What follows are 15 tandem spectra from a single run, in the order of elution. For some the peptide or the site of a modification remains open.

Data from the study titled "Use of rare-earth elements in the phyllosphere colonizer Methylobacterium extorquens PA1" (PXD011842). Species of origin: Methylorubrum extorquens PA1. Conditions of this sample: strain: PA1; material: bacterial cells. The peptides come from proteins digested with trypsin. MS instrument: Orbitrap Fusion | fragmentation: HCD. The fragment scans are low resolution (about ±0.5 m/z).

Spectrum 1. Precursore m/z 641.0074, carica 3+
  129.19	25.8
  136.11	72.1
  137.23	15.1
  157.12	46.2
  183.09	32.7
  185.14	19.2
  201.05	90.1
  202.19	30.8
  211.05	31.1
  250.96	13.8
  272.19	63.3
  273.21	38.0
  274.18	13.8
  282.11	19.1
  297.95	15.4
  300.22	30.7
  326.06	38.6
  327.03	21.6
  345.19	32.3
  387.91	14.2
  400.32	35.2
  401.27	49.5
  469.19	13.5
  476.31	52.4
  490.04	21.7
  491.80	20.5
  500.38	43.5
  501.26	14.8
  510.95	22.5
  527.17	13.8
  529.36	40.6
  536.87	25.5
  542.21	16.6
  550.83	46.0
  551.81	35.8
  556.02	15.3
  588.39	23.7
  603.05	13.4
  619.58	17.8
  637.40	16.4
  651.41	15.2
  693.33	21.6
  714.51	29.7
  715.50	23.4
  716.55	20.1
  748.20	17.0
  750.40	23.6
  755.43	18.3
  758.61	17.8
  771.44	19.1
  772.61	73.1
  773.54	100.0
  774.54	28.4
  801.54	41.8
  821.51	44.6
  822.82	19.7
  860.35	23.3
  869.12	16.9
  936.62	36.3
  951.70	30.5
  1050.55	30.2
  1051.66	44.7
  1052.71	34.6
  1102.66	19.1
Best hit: ALDKPPAGAPSDPSTK[+43.0058]PTK (outside chance, 35%) / something else (favoured, 65%)
Marked peaks:
y3: 345.19
y7: 801.54
y7++: 401.27
y10++: 550.83
y17++: 869.12
b2: 185.14
b3: 300.22
b7: 693.33
b8: 750.40
b9: 821.51
y1-H2O: 129.19
b3-H2O: 282.11
b12-H2O: 1102.66
a2: 157.12
a3: 272.19

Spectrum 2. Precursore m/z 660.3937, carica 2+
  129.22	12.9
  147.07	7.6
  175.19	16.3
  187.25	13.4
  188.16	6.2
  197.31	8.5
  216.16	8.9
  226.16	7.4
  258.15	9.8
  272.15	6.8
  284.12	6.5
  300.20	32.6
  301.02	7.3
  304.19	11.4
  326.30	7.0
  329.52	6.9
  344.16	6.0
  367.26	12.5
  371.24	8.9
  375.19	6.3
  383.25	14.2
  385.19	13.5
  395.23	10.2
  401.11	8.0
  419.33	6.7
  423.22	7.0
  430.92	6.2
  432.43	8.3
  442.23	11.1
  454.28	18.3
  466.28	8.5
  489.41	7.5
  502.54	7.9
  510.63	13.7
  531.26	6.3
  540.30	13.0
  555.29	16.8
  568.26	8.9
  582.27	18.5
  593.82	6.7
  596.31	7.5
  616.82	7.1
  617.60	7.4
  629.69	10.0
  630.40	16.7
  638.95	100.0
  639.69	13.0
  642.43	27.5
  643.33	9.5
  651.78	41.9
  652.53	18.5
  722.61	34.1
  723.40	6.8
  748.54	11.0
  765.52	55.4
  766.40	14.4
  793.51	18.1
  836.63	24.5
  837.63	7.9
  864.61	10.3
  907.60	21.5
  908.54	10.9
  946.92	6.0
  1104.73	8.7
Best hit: EGLIAAPKPK[+43.0058]PR (favoured, 80%) / something else (outside chance, 20%)
Marked peaks:
y1: 175.19
y4: 540.30
y6: 765.52
y6++: 383.25
y7: 836.63
y8: 907.60
y8++: 454.28
b2: 187.25
b3: 300.20
b6: 555.29
y6-NH3: 748.54
b4-H2O: 395.23
b5-H2O: 466.28
a4: 385.19
prec-H2O++: 651.78
y6 M+1: 766.40
y7 M+1: 837.63
y8 M+1: 908.54

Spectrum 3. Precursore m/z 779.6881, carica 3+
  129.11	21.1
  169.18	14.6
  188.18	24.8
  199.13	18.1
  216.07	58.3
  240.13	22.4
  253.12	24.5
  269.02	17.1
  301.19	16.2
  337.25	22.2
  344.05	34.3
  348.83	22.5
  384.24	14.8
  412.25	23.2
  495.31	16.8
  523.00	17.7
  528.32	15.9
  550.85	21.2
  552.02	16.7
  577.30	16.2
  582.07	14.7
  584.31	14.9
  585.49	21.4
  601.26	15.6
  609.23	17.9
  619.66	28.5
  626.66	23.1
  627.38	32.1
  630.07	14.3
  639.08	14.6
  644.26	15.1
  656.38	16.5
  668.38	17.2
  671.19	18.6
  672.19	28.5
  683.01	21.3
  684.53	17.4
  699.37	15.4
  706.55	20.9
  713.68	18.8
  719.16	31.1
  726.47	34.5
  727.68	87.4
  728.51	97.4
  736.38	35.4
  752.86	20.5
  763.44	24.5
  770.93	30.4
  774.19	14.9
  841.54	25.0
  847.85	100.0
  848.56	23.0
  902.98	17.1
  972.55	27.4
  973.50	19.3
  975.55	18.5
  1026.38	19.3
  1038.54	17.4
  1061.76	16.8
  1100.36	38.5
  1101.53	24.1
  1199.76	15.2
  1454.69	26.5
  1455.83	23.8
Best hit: NTAGGDQPAAPGTVGAMN[+0.9840]AAGHDQK (probable, 90%) / NTAGGDQPAAPGTVGAMNAAGHDQ[+0.9840]K (outside chance, 5%)
Error: -1.1 ppm
Marked peaks (best match):
y5: 584.31
y7: 726.47
y8: 841.54
y9: 972.55
y11: 1100.36
y11++: 550.85
y12: 1199.76
y15: 1454.69
y15++: 727.68
y16++: 763.44
y18++: 847.85
y22+++: 684.53
y23++: 1061.76
b2: 216.07
b4: 344.05
b7: 644.26
b14++: 619.66
y1-H2O: 129.11
b2-NH3: 199.13
b5-NH3: 384.24
b15-H2O++: 639.08
a2: 188.18
y22++ or y10-NH3: 1026.38
y9 M+1: 973.50
y11 M+1: 1101.53
y15 M+1: 1455.83

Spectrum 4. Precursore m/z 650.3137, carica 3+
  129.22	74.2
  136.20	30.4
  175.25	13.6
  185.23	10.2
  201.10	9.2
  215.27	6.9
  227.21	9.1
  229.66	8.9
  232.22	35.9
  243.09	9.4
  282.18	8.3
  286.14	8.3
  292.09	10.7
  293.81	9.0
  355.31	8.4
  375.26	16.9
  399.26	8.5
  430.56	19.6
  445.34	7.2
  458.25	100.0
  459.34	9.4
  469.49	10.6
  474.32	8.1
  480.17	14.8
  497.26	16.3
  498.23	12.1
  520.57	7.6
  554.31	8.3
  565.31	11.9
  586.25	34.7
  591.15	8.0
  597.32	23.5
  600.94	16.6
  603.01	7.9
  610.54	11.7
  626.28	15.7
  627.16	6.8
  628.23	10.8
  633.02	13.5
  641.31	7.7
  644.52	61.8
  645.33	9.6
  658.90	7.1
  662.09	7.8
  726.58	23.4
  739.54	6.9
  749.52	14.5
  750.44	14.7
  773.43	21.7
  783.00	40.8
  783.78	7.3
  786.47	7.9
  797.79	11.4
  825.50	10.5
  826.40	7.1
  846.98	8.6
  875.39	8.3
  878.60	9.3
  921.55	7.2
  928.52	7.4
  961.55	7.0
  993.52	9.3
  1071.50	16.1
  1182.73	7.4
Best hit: [+27.9949]-NGGKLEESLDEYKPEGR (probable, 85%) / something else (outside chance, 15%)
Error: +1.0 ppm
Marked peaks:
y1: 175.25
y2: 232.22
y4: 458.25
y4++: 229.66
y5: 586.25
y5++: 293.81
y6: 749.52
y6++: 375.26
y7: 878.60
y8: 993.52
y8++: 497.26
y10++: 597.32
y11++: 662.09
y12++: 726.58
y13++: 783.00
y14++: 846.98
y14+++: 565.31
y15++: 875.39
y16+++: 603.01
b3++: 129.22
b10: 1071.50
b11++: 600.94
y2-NH3: 215.27
b5-H2O: 480.17
prec-H2O+++: 644.52
imm(Y): 136.20
y4 M+1: 459.34

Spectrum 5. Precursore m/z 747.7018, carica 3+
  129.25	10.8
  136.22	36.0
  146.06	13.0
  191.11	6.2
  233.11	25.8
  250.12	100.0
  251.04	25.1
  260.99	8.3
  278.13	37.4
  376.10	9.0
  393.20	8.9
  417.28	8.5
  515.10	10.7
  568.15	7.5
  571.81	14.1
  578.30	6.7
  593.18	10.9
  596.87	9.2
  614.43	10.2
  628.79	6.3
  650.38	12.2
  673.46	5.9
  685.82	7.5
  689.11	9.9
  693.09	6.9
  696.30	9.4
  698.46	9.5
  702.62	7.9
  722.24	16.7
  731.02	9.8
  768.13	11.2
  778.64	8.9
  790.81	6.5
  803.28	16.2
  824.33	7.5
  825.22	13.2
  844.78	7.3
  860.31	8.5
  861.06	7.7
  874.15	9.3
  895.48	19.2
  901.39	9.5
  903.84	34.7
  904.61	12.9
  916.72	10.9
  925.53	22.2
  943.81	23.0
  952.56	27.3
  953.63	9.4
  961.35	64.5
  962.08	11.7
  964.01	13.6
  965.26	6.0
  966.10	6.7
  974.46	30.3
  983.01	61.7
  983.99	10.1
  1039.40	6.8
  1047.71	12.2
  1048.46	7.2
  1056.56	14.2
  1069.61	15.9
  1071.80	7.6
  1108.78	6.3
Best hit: NYDSNNFSDLKQINK[+43.0058]GNVK (probable, 85%) / something else (outside chance, 15%)
Error: +0.6 ppm
Marked peaks:
y4: 417.28
y6: 702.62
y9: 1071.80
y10++: 593.18
y14++: 824.33
b2: 278.13
b3: 393.20
b2-NH3: 260.99
b3-NH3: 376.10
b15-H2O++: 903.84
a2: 250.12
imm(Y): 136.22

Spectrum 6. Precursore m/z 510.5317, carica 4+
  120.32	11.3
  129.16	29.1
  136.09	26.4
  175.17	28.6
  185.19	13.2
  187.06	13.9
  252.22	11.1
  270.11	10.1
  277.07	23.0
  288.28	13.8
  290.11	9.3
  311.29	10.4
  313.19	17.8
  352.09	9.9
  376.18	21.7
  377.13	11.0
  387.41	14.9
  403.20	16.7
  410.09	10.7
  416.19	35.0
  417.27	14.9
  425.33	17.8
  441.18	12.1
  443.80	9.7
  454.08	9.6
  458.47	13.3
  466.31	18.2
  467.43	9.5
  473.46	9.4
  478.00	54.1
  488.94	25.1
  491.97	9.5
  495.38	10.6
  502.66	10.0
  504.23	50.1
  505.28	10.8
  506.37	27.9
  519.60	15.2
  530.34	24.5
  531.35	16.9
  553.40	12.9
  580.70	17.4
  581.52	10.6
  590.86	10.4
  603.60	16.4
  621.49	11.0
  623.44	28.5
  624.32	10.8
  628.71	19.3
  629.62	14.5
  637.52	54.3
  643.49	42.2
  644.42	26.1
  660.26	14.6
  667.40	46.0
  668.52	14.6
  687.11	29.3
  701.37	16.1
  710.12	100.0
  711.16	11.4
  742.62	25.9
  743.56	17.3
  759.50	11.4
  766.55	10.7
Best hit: [+27.9949]-KLLTHPDRNGIVYTLDR (uncertain, 50%) / something else (uncertain, 50%)
Marked peaks:
y1: 175.17
y2: 290.11
y3: 403.20
y4: 504.23
y5: 667.40
y6: 766.55
y12++: 710.12
b2: 270.11
b5: 621.49
b5++: 311.29
b8++: 495.38
b11++: 637.52
b12++: 687.11
b2-H2O: 252.22
b4-H2O: 466.31
a1: 129.16
imm(Y): 136.09
y4 M+1: 505.28
y5 M+1: 668.52

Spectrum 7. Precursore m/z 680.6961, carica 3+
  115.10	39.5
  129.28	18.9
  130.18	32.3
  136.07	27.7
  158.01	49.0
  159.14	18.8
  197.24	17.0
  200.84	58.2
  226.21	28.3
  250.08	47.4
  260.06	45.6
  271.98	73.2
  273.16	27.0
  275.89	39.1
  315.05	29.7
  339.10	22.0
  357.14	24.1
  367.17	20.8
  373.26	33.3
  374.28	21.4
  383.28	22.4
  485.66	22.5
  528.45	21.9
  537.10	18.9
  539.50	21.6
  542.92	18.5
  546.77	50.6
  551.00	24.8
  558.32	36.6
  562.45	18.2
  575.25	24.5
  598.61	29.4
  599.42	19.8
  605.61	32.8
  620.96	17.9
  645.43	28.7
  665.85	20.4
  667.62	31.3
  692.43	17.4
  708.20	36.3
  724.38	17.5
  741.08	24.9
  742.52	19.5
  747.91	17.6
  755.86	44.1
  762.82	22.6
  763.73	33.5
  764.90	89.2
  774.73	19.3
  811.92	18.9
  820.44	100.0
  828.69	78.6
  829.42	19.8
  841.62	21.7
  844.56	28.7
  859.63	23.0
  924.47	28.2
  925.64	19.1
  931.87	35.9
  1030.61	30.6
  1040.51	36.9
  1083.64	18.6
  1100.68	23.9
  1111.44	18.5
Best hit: EAAIQLSNIAVADAN[+0.9840]GKPTR (uncertain, 60%) / something else (uncertain, 40%)
Marked peaks:
y2: 275.89
y3: 373.26
y5: 558.32
y11++: 551.00
y14++: 708.20
y15++: 764.90
y16++: 828.69
b2: 200.84
b3: 271.98
b4-H2O: 367.17
b19-H2O++: 924.47
a4 or b7++: 357.14
b11-H2O++ or y16-H2O+++: 546.77

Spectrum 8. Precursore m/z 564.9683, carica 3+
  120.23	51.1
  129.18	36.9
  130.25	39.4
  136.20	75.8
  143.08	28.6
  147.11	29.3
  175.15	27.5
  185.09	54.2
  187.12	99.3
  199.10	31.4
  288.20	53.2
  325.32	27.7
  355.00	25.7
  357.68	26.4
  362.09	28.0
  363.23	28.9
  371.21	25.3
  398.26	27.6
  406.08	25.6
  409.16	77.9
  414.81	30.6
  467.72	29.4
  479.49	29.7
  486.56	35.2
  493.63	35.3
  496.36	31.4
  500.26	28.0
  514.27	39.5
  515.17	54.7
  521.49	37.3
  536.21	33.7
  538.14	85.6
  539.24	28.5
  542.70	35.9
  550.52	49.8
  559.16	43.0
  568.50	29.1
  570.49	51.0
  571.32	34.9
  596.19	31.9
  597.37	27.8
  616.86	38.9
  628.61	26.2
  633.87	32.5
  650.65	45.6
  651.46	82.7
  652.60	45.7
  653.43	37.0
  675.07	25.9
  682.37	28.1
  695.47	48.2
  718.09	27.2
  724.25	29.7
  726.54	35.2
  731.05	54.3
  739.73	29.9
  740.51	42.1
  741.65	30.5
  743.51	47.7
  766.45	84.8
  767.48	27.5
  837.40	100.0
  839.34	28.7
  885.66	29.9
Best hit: [+43.0058]-GKKVDTALADLEFSR (uncertain, 40%) / GKK[+43.0058]VDTALADLEFSR (outside chance, 25%) / GK[+43.0058]KVDTALADLEFSR (outside chance, 20%)
Marked peaks (best match):
y1: 175.15
y3: 409.16
y4: 538.14
y5: 651.46
y6: 766.45
y7: 837.40
b7: 743.51
b7-H2O++: 363.23
prec-H2O+++: 559.16
imm(F): 120.23
y4 M+1: 539.24
y5 M+1: 652.60
y6 M+1: 767.48

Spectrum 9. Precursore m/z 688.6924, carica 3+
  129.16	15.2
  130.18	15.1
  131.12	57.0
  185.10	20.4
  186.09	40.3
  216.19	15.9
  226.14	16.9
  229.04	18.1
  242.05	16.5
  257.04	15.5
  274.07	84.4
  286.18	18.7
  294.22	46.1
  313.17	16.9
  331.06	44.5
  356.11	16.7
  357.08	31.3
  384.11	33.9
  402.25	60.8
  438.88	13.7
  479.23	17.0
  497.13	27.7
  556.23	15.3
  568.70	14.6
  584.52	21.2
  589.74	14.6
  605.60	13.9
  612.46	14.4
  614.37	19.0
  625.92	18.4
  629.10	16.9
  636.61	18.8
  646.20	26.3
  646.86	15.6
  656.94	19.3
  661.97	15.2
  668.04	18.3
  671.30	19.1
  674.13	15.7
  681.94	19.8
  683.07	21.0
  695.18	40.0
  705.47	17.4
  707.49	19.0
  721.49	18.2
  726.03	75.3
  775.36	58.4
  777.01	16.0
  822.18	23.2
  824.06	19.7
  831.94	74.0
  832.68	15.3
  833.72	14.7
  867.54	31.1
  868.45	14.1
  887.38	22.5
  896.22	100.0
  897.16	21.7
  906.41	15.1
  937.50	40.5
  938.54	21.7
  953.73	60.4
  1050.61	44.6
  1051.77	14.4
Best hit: [+57.0215]-TDGALVSANKLDDTVNVFK (favoured, 65%) / something else (outside chance, 35%)
Marked peaks:
y2: 294.22
y6: 707.49
y8: 937.50
y9: 1050.61
y10++: 589.74
y11++: 646.86
y13++: 726.03
y14++: 775.36
y15++: 831.94
y16++: 867.54
y17++: 896.22
y18++: 953.73
b2: 274.07
b3: 331.06
b4: 402.25
b6: 614.37
y1-H2O: 129.16
b3-H2O: 313.17
b4-H2O: 384.11
a1: 131.12
y8 M+1: 938.54
y9 M+1: 1051.77

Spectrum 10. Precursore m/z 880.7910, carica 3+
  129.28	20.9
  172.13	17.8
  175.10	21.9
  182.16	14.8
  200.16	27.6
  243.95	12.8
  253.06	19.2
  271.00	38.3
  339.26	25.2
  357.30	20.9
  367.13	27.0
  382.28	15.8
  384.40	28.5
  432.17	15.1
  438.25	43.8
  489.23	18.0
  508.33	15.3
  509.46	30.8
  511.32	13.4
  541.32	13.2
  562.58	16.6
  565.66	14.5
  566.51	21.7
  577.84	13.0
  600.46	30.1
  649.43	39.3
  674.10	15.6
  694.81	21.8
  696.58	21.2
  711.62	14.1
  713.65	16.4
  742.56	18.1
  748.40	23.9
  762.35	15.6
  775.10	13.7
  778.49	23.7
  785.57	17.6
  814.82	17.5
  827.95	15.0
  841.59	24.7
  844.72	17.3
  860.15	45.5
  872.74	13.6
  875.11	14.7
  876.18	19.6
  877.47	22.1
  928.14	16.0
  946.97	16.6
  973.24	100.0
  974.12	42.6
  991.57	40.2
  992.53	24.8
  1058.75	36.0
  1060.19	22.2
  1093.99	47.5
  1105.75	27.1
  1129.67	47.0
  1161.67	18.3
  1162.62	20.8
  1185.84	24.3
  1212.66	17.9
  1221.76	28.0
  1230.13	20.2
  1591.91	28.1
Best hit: QAAIAAGIPEKATAWGLNQ[+0.9840]VC[+57.0215]GSGLR (probable, 90%) / QAAIAAGIPEKATAWGLN[+0.9840]QVC[+57.0215]GSGLR (outside chance, 10%)
Error: +0.8 ppm
Marked peaks (best match):
y1: 175.10
y4: 432.17
y5: 489.23
y6: 649.43
y7: 748.40
y8: 877.47
y9: 991.57
y11: 1161.67
y16++: 860.15
y18++: 973.24
y21++: 1093.99
y23++: 1185.84
y24+++: 814.82
b2: 200.16
b3: 271.00
b4: 384.40
b8: 696.58
b19++: 946.97
b2-H2O: 182.16
b3-H2O: 253.06
b5-NH3: 438.25
b6-H2O: 508.33
a2: 172.13
prec-H2O+++: 875.11
y9 M+1: 992.53

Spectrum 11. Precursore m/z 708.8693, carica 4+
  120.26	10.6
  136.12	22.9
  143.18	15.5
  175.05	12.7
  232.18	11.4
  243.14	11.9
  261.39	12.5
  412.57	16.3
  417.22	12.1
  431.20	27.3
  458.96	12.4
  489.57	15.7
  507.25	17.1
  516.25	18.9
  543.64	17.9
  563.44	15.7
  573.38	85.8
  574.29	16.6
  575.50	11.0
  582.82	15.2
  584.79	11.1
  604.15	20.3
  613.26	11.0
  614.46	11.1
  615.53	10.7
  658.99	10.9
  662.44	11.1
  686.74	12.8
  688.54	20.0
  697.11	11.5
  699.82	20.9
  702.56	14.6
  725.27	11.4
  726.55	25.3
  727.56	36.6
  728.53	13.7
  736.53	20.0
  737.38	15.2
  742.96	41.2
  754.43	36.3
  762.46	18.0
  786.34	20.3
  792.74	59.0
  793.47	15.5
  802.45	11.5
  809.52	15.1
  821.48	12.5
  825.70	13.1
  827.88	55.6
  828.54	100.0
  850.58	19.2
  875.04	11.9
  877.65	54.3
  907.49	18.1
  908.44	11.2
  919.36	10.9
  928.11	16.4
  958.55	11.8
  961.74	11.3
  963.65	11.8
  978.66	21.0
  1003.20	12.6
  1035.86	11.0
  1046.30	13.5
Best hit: no confident match

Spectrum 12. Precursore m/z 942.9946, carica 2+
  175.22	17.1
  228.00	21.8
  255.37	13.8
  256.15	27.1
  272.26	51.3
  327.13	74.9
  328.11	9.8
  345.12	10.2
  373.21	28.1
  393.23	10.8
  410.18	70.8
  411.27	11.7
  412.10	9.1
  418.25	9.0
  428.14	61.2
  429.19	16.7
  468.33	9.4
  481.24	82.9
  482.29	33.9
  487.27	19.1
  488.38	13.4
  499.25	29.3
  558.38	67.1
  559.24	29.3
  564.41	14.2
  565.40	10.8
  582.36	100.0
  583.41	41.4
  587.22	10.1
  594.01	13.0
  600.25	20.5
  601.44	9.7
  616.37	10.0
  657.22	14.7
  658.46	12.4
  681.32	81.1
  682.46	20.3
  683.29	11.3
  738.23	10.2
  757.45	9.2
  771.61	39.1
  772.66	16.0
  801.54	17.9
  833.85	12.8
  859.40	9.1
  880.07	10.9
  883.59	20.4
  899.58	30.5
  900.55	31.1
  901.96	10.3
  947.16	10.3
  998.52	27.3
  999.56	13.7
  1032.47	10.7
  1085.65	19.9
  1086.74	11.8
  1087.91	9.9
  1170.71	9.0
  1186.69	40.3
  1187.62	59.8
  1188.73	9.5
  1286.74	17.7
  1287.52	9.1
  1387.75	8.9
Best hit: [+27.9949]-NLATATVTSVQNVANTPR (probable, 90%)
Error: +2.4 ppm
Marked peaks:
y1: 175.22
y2: 272.26
y3: 373.21
y4: 487.27
y5: 558.38
y6: 657.22
y7: 771.61
y8: 899.58
y9: 998.52
y10: 1085.65
y11: 1186.69
y11++: 594.01
b2: 256.15
b3: 327.13
b4: 428.14
b5: 499.25
b6: 600.25
b4-H2O: 410.18
b5-H2O: 481.24
b6-H2O: 582.36
b7-H2O: 681.32
a2: 228.00
b4 M+1: 429.19
b5-H2O M+1: 482.29
y5 M+1: 559.24
b6-H2O M+1: 583.41
b6 M+1: 601.44
y7 M+1: 772.66
y9 M+1: 999.56
y10 M+1: 1086.74

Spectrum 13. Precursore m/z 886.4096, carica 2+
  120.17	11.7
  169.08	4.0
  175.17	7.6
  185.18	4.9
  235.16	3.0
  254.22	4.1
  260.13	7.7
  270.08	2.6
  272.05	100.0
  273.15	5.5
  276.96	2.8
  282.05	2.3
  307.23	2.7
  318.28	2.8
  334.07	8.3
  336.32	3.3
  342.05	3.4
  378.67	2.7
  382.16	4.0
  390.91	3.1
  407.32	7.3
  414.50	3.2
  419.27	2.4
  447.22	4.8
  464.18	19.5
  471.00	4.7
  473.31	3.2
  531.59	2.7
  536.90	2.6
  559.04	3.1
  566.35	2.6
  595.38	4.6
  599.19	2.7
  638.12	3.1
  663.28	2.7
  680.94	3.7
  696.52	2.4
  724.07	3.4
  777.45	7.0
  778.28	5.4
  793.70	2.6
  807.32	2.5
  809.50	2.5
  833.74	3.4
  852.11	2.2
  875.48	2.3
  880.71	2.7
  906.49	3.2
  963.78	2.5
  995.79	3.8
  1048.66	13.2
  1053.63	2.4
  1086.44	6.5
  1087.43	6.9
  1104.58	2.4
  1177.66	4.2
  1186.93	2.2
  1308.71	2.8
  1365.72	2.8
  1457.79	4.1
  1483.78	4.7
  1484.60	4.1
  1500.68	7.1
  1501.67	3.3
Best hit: [+43.0058]-SFEGMEPAAFFKDPR (probable, 90%)
Error: +0.6 ppm
Marked peaks:
y1: 175.17
y2: 272.05
y6: 809.50
y9: 1048.66
y10: 1177.66
y11: 1308.71
y12: 1365.72
b3: 407.32
b4: 464.18
b5: 595.38
b13: 1500.68
y2-H2O: 254.22
b2-H2O: 260.13
imm(F): 120.17
b13 M+1: 1501.67

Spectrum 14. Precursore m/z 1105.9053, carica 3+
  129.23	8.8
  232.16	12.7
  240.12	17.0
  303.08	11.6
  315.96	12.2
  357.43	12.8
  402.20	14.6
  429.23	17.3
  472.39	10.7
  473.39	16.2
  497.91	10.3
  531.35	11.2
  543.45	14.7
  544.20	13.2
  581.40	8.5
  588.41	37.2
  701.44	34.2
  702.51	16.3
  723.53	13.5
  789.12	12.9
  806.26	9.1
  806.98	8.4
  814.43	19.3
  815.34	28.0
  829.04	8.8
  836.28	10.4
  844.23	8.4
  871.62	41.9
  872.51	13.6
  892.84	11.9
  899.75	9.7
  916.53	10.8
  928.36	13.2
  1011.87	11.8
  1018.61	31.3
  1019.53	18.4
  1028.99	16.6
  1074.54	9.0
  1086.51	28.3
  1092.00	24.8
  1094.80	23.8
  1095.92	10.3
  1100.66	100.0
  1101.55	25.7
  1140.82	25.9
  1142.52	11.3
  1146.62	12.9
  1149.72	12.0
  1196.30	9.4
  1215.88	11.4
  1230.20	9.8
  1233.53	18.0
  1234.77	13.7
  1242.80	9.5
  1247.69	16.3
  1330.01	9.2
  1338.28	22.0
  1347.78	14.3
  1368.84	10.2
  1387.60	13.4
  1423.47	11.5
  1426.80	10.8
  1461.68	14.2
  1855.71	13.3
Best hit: [+43.0058]-LTVDAVKEREEWELLNNSQFGLLGEVAGR (probable, 85%) / something else (outside chance, 15%)
Error: +1.4 ppm
Marked peaks:
y2: 232.16
y3: 303.08
y4: 402.20
y5: 531.35
y6: 588.41
y7: 701.44
y8: 814.43
y10: 1018.61
y11: 1146.62
y12: 1233.53
y13: 1347.78
y14: 1461.68
y24++: 1387.60
b3: 357.43
b4: 472.39
b5: 543.45
b14+++: 581.40
b15++: 928.36
b19++: 1149.72
b27+++: 1028.99
b2-H2O: 240.12
b19-H2O++: 1140.82
b21-H2O++: 1242.80
a1: 129.23
y9 or b14++: 871.62
y7 M+1: 702.51
y10 M+1: 1019.53

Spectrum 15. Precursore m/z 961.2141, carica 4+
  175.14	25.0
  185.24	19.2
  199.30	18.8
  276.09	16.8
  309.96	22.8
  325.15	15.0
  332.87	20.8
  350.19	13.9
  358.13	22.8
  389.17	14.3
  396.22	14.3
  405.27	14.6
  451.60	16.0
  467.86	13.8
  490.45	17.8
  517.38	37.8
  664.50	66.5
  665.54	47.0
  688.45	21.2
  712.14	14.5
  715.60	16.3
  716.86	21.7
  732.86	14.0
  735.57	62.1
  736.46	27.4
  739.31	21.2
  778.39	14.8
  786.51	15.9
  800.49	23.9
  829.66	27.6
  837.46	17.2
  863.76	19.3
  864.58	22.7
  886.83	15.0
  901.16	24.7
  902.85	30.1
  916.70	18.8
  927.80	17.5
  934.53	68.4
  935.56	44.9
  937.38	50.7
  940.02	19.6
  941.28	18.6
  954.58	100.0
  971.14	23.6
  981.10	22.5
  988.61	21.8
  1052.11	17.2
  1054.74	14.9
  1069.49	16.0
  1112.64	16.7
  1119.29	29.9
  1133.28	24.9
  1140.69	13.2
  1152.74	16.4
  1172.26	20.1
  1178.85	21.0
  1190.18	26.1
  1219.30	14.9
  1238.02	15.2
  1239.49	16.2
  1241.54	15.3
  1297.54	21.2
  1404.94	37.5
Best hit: LVDTMIKDGLWDAFN[+0.9840]GYHMGQTAENVAQAFQLTR (favoured, 75%) / LVDTMIKDGLWDAFNGYHMGQTAEN[+0.9840]VAQAFQLTR (outside chance, 10%) / something else (outside chance, 15%)
Marked peaks (best match):
y1: 175.14
y2: 276.09
y3: 389.17
y4: 517.38
y5: 664.50
y5++: 332.87
y6: 735.57
y8: 934.53
y8++: 467.86
y20++: 1119.29
b17++: 971.14
b25++: 1404.94
b25+++: 937.38
y22-H2O++: 1219.30
a2: 185.24
y6 M+1: 736.46
y8 M+1: 935.56